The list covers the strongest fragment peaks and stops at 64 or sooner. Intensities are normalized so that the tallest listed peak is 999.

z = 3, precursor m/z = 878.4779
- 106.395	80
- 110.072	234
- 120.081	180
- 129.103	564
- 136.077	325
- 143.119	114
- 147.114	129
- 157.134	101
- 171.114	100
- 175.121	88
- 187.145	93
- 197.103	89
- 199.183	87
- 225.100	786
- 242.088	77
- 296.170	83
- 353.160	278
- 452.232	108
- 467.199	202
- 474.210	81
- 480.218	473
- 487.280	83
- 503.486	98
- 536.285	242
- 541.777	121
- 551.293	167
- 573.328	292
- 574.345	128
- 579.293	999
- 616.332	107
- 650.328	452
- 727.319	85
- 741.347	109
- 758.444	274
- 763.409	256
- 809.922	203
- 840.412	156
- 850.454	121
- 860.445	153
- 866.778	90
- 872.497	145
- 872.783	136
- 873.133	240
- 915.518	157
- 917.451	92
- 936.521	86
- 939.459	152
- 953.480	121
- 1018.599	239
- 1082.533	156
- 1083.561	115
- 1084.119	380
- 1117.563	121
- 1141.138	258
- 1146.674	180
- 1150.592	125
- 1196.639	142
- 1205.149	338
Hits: {"SHQNPYIIELYEKFLGKPLSEK": "high"}
PTMs: none; Share of listed intensity explained: 50%; Bonds covered: 12 of 21; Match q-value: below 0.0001; Protein: NADH:ubiquinone oxidoreductase (C3Y92_00840, A0A4V0YQC9); Residues: 549-570; Measured neutral mass: 2632.412 Da
Matched peaks:
110.07  Imm-H
120.08  Imm-F
129.10  y1-H2O
136.08  Imm-Y
143.12  internal LG-CO
147.11  y1
171.11  internal LG
197.10  a2
225.10  b2
353.16  b3
467.20  b4
541.78  b9²⁺
573.33  y5
727.32  b6
758.44  y7
840.41  b7
953.48  b8
1018.60  y9
1082.53  b9
1084.12  y18²⁺
1141.14  y19²⁺
1146.67  y10
1196.64  y20-NH3²⁺
1205.15  y20²⁺

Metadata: Experimental condition: material: cells; genotype: wild type; treatment: electron donor: methanol; dose: 20 mM; medium: sulfate basal medium with cobalt and vitamin B12; time: mid-exponential phase. Enzymatic digestion was performed using trypsin. MS2 spectra: HCD, acquired on Orbitrap Exploris 480.